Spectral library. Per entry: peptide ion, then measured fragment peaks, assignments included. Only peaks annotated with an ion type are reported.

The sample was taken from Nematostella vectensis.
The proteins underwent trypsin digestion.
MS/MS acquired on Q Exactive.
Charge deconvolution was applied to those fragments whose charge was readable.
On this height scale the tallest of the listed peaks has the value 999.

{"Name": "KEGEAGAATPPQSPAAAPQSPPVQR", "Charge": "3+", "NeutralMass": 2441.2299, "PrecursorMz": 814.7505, "peaks": [[169.097, 34, "int(PA)"], [175.119, 17, "y1+"], [226.119, 71, "int(PQ)"], [240.134, 89, "b2-H2O+"], [298.679, 35, "y5++"], [311.170, 40, "int(PAAA)"], [313.151, 64, "b7-H2O++"], [323.172, 43, "int(PPQ)"], [410.203, 74, "int(PPQS)"], [499.299, 18, "y4+"], [572.266, 13, "b6+"], [578.291, 37, "int(PPQSPA)"], [579.319, 14, "y5-NH3+"], [596.352, 179, "y5+"], [603.789, 12, "b13-H2O++"], [609.836, 14, "y12++"], [612.803, 16, "b13++"], [652.325, 16, "b14-H2O++"], [652.816, 16, "b14-NH3++"], [683.386, 140, "y6+"], [696.844, 14, "b15++"], [714.342, 54, "b8+"], [732.353, 15, "b16++"], [797.378, 79, "b9-H2O+"], [805.423, 16, "y16-H2O++"], [811.435, 44, "y7+"], [816.390, 65, "b18++"], [908.494, 999, "y8+"], [979.531, 119, "y9+"], [1050.568, 76, "y10+"], [1121.595, 19, "y11+"], [1137.557, 20, "b12+"], [1201.639, 10, "y12-NH3+"], [1206.582, 29, "b13-H2O+"], [1218.656, 202, "y12+"], [1224.584, 82, "b13+"], [1305.694, 73, "y13+"], [1534.731, 53, "b17+"]]}
How sure: firm, 99%

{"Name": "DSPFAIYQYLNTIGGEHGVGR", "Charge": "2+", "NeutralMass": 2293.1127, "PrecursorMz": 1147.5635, "peaks": [[171.113, 107, "int(IG)"], [232.140, 115, "y2+"], [245.128, 71, "int(PF)"], [300.118, 80, "b3+"], [316.166, 164, "int(PFA)"], [388.230, 159, "y4+"], [429.249, 61, "int(PFAI)"], [447.186, 113, "b4+"], [500.214, 128, "b5-H2O+"], [518.227, 459, "b5+"], [525.289, 218, "y5+"], [613.301, 90, "b6-H2O+"], [631.309, 260, "b6+"], [711.353, 113, "y7+"], [768.376, 479, "y8+"], [794.377, 67, "b7+"], [881.458, 149, "y9+"], [922.434, 86, "b8+"], [982.508, 186, "y10+"], [1046.544, 87, "y19++"], [1085.488, 141, "b9+"], [1096.547, 380, "y11+"], [1209.638, 383, "y12+"], [1372.699, 511, "y13+"], [1483.727, 99, "y14-NH3+"], [1500.754, 370, "y14+"], [1663.817, 972, "y15+"], [1776.900, 212, "y16+"], [2179.091, 132, "y20+"], [2294.117, 999, "p+"]]}
How sure: firm, 99%

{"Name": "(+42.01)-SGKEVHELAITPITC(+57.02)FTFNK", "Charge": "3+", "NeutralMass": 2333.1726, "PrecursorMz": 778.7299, "peaks": [[183.149, 115, "int(PI-CO)"], [185.128, 18, "int(LA)"], [186.124, 24, "int(GK)"], [211.144, 51, "int(PI)"], [215.139, 32, "int(IT)"], [261.156, 40, "y2+"], [312.192, 41, "int(ITP)"], [408.226, 39, "y3+"], [409.154, 17, "int(TC(+57.02)F)"], [444.210, 32, "b4+"], [451.229, 17, "int(HELA)"], [509.269, 64, "y4+"], [525.267, 19, "b5-H2O+"], [543.277, 35, "b5+"], [652.343, 24, "a6+"], [656.339, 63, "y5+"], [680.336, 208, "b6+"], [720.339, 30, "int(PITC(+57.02)FT)"], [781.383, 58, "a7+"], [809.379, 464, "b7+"], [816.368, 99, "y6+"], [894.468, 113, "a8+"], [904.455, 47, "b8-H2O+"], [917.416, 372, "y7+"], [922.462, 409, "b8+"], [965.506, 111, "a9+"], [975.488, 93, "b9-H2O+"], [993.499, 790, "b9+"], [1030.505, 67, "y8+"], [1078.588, 129, "a10+"], [1094.545, 78, "b19++"], [1106.585, 190, "b10+"], [1109.544, 40, "y9-H2O+"], [1110.538, 44, "y9-NH3+"], [1127.554, 999, "y9+"], [1189.617, 158, "b11-H2O+"], [1207.630, 194, "b11+"], [1228.603, 295, "y10+"], [1304.685, 70, "b12+"], [1341.687, 66, "y11+"], [1412.719, 57, "y12+"], [1525.808, 16, "y13+"]]}
How sure: firm, 98%

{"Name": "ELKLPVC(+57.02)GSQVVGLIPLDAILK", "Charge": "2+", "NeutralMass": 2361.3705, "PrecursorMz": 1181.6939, "peaks": [[215.140, 18, "a2+"], [242.186, 31, "y2-H2O+"], [243.135, 18, "b2+"], [260.197, 72, "y2+"], [326.170, 60, "int(PLD)"], [353.219, 46, "b3-H2O+"], [357.160, 17, "int(PVC(+57.02))"], [371.229, 105, "b3+"], [373.281, 38, "y3+"], [383.266, 22, "int(VGLI)"], [397.209, 111, "int(PLDA)"], [438.308, 19, "int(KLPV)"], [444.318, 118, "y4+"], [456.319, 22, "a4+"], [466.302, 190, "b4-H2O+"], [484.313, 359, "b4+"], [510.292, 62, "int(PLDAI)"], [559.343, 28, "y5+"], [623.376, 46, "int(PLDAIL)"], [662.426, 27, "b6-H2O+"], [680.431, 22, "b6+"], [769.481, 515, "y7+"], [882.565, 99, "y8+"], [1052.670, 204, "y10+"], [1112.582, 38, "b10+"], [1151.740, 114, "y11+"], [1211.648, 52, "b11+"], [1250.807, 30, "y12+"], [1292.704, 23, "b12-H2O+"], [1310.706, 56, "b12+"], [1465.899, 36, "y14+"], [1480.822, 100, "b14+"], [1522.928, 89, "y15+"], [1575.885, 36, "b15-H2O+"], [1593.900, 241, "b15+"], [1682.951, 98, "y16+"], [1879.069, 778, "y18+"], [1919.072, 37, "b18+"], [1992.155, 136, "y19+"], [2120.255, 75, "y20+"], [2233.341, 42, "y21+"], [2362.387, 999, "p+"]]}
How sure: firm, 99%

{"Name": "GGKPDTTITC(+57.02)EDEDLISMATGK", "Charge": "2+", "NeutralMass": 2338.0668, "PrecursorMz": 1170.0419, "peaks": [[186.124, 26, "y2-H2O+"], [204.134, 42, "y2+"], [213.086, 19, "int(PD)"], [243.145, 20, "b3+"], [305.182, 71, "y3+"], [314.134, 29, "int(PDT)"], [376.219, 78, "y4+"], [415.181, 21, "int(PDTT)"], [455.224, 50, "b5+"], [507.257, 41, "y5+"], [528.263, 18, "int(PDTTI)"], [556.271, 21, "b6+"], [594.292, 151, "y6+"], [657.321, 20, "b7+"], [707.374, 39, "y7+"], [770.400, 54, "b8+"], [820.457, 36, "y8+"], [871.452, 18, "b9+"], [935.482, 10, "y9+"], [1064.523, 30, "y10+"], [1161.040, 30, "p-H2O++"], [1179.546, 20, "y11+"], [1308.601, 10, "y12+"], [1468.636, 35, "y13+"], [1519.616, 27, "b14+"], [1569.676, 188, "y14+"], [1682.749, 60, "y15+"], [1745.785, 22, "b16+"], [1746.776, 31, "b16+ iso1"], [1783.807, 37, "y16+"], [1884.839, 17, "y17+"], [2034.893, 13, "b19+"], [2096.939, 121, "y19+"], [2225.024, 24, "y20+"], [2339.075, 999, "p+"]]}
How sure: firm, 99%

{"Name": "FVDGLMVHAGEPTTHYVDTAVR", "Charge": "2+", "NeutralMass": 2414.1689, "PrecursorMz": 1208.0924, "peaks": [[175.119, 27, "y1+"], [286.140, 11, "int(DGL)"], [395.167, 15, "int(HAGE)"], [446.272, 108, "y4+"], [504.280, 13, "a5+"], [532.276, 19, "b5+"], [561.299, 17, "y5+"], [660.365, 13, "y6+"], [663.317, 37, "b6+"], [762.384, 19, "b7+"], [823.428, 23, "y7+"], [871.446, 23, "a8+"], [876.940, 22, "y16++"], [899.443, 66, "b8+"], [960.486, 24, "y8+"], [970.479, 70, "b9+"], [1061.530, 19, "y9+"], [1156.542, 80, "b11+"], [1199.097, 24, "p-H2O++"], [1241.627, 11, "y11-H2O+"], [1259.635, 188, "y11+"], [1388.686, 23, "y12+"], [1445.701, 157, "y13+"], [1516.736, 132, "y14+"], [1653.795, 268, "y15+"], [1752.858, 36, "y16+"], [1969.913, 23, "b18+"], [2054.006, 153, "y19+"], [2169.047, 20, "y20+"], [2415.180, 999, "p+"]]}
How sure: firm, 99%